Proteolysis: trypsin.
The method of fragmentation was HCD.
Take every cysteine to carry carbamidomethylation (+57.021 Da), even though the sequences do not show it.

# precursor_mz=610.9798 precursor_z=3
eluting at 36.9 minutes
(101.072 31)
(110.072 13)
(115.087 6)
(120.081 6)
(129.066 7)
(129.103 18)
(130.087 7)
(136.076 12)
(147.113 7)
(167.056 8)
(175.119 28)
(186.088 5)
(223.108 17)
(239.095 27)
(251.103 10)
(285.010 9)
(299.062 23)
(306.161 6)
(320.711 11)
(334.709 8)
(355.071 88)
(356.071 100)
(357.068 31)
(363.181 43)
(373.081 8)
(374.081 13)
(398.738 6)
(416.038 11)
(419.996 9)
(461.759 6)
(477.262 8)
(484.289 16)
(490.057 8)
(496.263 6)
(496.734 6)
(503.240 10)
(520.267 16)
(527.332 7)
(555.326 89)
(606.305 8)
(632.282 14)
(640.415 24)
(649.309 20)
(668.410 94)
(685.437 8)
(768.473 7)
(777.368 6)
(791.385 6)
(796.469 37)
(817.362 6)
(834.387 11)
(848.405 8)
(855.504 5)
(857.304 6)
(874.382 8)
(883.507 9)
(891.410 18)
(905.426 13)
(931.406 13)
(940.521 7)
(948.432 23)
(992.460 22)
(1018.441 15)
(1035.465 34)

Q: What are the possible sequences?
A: VRVEALQSGGGQER[+0.9840]GMR
Confidence: near certain, 99%

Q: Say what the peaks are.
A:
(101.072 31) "Q immonium"
(110.072 13) "unassigned"
(115.087 6) "unassigned"
(120.081 6) "unassigned"
(129.066 7) "unassigned"
(129.103 18) "unassigned"
(130.087 7) "unassigned"
(136.076 12) "unassigned"
(147.113 7) "unassigned"
(167.056 8) "unassigned"
(175.119 28) "y1"
(186.088 5) "internal GQ"
(223.108 17) "unassigned"
(239.095 27) "unassigned"
(251.103 10) "unassigned"
(285.010 9) "unassigned"
(299.062 23) "unassigned"
(306.161 6) "y2"
(320.711 11) "unassigned"
(334.709 8) "b6²⁺"
(355.071 88) "unassigned"
(356.071 100) "unassigned"
(357.068 31) "unassigned"
(363.181 43) "y3"
(373.081 8) "unassigned"
(374.081 13) "unassigned"
(398.738 6) "b7²⁺"
(416.038 11) "unassigned"
(419.996 9) "unassigned"
(461.759 6) "b9-H2O²⁺"
(477.262 8) "unassigned"
(484.289 16) "b4"
(490.057 8) "unassigned"
(496.263 6) "unassigned"
(496.734 6) "unassigned"
(503.240 10) "y4-NH3"
(520.267 16) "y4"
(527.332 7) "a5"
(555.326 89) "b5"
(606.305 8) "unassigned"
(632.282 14) "y5-NH3"
(640.415 24) "a6"
(649.309 20) "y5"
(668.410 94) "b6"
(685.437 8) "unassigned"
(768.473 7) "a7"
(777.368 6) "y6"
(791.385 6) "unassigned"
(796.469 37) "b7"
(817.362 6) "y7-NH3"
(834.387 11) "y7"
(848.405 8) "unassigned"
(855.504 5) "a8"
(857.304 6) "unassigned"
(874.382 8) "y8-NH3"
(883.507 9) "b8"
(891.410 18) "y8"
(905.426 13) "unassigned"
(931.406 13) "y9-NH3"
(940.521 7) "b9"
(948.432 23) "y9"
(992.460 22) "unassigned"
(1018.441 15) "y10-NH3"
(1035.465 34) "y10"

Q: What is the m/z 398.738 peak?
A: Peak at m/z 398.738, assigned b7²⁺: the first 7 residues (VRVEALQ), charge 2+.